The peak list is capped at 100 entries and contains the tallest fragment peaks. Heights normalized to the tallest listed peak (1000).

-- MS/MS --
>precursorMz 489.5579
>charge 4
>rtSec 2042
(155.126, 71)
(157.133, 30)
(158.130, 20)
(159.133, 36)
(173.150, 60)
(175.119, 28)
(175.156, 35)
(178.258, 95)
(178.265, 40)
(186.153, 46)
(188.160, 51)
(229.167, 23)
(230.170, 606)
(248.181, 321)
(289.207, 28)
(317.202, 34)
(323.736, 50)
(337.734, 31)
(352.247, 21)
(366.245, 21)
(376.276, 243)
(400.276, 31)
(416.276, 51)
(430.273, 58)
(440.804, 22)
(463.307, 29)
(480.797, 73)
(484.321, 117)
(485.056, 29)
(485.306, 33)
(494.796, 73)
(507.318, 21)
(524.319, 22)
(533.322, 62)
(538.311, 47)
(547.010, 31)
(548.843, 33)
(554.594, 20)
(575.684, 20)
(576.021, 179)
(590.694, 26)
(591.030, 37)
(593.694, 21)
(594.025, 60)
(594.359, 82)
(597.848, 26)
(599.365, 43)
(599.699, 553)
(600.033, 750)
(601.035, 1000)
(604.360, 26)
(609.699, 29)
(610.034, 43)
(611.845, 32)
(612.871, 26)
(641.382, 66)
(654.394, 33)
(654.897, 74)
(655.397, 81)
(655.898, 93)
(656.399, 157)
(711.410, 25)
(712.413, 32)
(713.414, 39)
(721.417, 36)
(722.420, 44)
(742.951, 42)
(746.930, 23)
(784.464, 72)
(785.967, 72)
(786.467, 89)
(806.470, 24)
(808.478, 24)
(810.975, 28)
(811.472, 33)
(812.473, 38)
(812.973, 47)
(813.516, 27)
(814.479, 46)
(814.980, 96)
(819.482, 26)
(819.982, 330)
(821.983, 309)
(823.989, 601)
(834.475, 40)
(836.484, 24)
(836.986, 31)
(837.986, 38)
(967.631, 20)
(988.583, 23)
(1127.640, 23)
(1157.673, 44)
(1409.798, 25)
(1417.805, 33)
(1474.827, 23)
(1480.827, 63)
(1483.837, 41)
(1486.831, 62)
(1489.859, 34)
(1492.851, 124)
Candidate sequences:
1. [+229.1629]-SK[+229.1629]GQESFK[+229.1629]K[+229.1629], 90%
Formula: C77[13C]16H155N17[15N]4O23 | Monoisotopic mass: 1954.2023 Da | Precursor mass error: +0.1 ppm | Intensity explained: 18% | Cleavages seen: 8 of 8 | Neutral mass: 1954.202 Da | Residues whose order the peaks leave open: none
Peak identities: 376.276 (y1 +K[+229.1629]); 440.804 (y3 2+ +FK[+229.1629]); 967.631 (y4 +S); 484.321 (y4 2+); 548.843 (y5 2+ +E); 612.871 (y6 2+ +Q); 641.382 (y7 2+ +G); 547.010 (y8 3+ +K[+229.1629]); 317.202 (b1 +[+229.1629]-S); 337.734 (b2 2+ +K[+229.1629]); 366.245 (b3 2+ +G); 430.273 (b4 2+ +Q); 988.583 (b5 +E); 494.796 (b5 2+); 538.311 (b6 2+ +S); 611.845 (b7 2+ +F); 604.360 (y6-NH3 2+); 289.207 (a1); 485.056 (prec-H2O 4+); 485.306 (prec-NH3 4+); 230.170 (cleaved tag)

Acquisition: The sample material stems from Cricetulus griseus. Sample conditions: tmt channels: CHO-K1-IgG cells, CHL-YN-IgG cells, lung tissue (triplicates); fraction: 23. Protease for the digest: trypsin. Acquisition details: instrument Orbitrap Fusion Lumos, fragmentation HCD.